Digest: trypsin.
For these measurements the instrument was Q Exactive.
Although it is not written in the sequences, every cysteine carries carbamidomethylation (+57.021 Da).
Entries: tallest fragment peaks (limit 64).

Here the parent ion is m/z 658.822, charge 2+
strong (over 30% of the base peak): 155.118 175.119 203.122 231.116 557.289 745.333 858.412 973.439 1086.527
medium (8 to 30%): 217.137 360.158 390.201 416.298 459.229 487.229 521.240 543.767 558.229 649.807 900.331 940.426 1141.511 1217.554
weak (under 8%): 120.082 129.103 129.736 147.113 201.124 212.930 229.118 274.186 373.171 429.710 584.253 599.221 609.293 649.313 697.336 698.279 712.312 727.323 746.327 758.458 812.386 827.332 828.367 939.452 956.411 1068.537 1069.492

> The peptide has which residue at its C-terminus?
The residue is lysine (K).

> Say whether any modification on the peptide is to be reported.
None to report.

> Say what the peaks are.
147.113  y(1)
390.201  y(3)
521.240  y(4)
745.333  y(6)
373.171  y(6)^2
858.412  y(7)
429.710  y(7)^2
973.439  y(8)
487.229  y(8)^2
1086.527  y(9)
543.767  y(9)^2
1217.554  y(10)
609.293  y(10)^2
231.116  b(2)
459.229  b(4)
129.103  y(1)-18
727.323  y(6)-18
956.411  y(8)-17
1069.492  y(9)-17
203.122  a(2)
649.807  precursor-18^2
201.124  LS internal
229.118  ID internal
360.158  MID internal

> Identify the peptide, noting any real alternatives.
  VMIDLSHMNEK [0.99]

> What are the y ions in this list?
y1, y3, y4, y6, y7, y8, y9 and y10.